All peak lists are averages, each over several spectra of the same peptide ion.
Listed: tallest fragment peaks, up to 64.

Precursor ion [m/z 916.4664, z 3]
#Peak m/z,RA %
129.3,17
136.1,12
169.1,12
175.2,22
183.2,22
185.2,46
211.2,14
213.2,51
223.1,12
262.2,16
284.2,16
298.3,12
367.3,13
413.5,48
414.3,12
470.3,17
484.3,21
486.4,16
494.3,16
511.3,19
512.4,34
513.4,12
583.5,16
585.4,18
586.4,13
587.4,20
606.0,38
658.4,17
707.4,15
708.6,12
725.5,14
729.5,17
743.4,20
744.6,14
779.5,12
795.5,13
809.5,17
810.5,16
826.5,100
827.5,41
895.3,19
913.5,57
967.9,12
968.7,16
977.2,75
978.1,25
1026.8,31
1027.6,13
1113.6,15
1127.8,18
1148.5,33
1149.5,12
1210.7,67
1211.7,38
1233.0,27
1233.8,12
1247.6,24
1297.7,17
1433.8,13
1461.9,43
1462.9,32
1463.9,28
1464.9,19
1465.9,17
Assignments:
y1 +R	175.2
y4 +SSH	486.4
y5 +T	587.4
y6 +A	658.4
y7 +A	729.5
y8 +P	826.5
y9 +S	913.5
y11 +SL	1113.6
y12 +P	1210.7
y12++	606.0
y13 +S	1297.7
y20++	977.2
y21++ +V	1026.8
y23++ +SD	1127.8
y25++ +PL	1233.0
b2 +VL	213.2
b3 +A	284.2
b5 +PL	494.3
b8 +SDV	795.5
a2	185.2
y8 iso1	827.5
y12 iso1	1211.7
Call: VLAPLSDVPVGTDDASPSLSPAATSSHR [99%]
PTMs: none | Formula: C117H191N33O43

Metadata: Sample origin: Zea mays. Fragmented using HCD. Fragment masses are of low resolution, good to about 0.5 m/z.